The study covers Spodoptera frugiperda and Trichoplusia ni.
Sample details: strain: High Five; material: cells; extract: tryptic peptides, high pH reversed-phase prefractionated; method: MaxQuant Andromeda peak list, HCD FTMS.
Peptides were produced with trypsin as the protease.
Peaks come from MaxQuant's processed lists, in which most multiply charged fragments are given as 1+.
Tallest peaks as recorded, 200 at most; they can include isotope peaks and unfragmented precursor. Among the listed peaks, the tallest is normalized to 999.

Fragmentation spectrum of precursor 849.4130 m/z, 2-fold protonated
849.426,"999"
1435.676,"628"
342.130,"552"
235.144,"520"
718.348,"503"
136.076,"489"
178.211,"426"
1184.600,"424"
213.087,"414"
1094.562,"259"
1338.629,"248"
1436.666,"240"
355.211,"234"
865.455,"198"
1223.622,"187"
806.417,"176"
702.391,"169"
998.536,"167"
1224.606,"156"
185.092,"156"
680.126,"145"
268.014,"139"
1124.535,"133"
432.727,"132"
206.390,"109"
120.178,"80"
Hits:
  VYPDETQYSFIHAK [very strong]
Modified residues: none; Precursor error: +1.0 ppm; Intensity explained: 58%; Source protein: NudC domain-containing protein 1 (LOC113493680, A0A7E5VGN7); Species: Trichoplusia ni; Order taken from the database: V1-Y2, T6-Q7, S9-I11, H12-K14
Assignments: 136.076 imm Y, 185.092 PD-28 internal, 213.087 PD internal, 235.144 a2, 342.130 PDE internal, 355.211 y3, 702.391 y6, 718.348 y12^2, 865.455 y7, 1094.562 y9, 1223.622 y10, 1338.629 y11, 1435.676 y12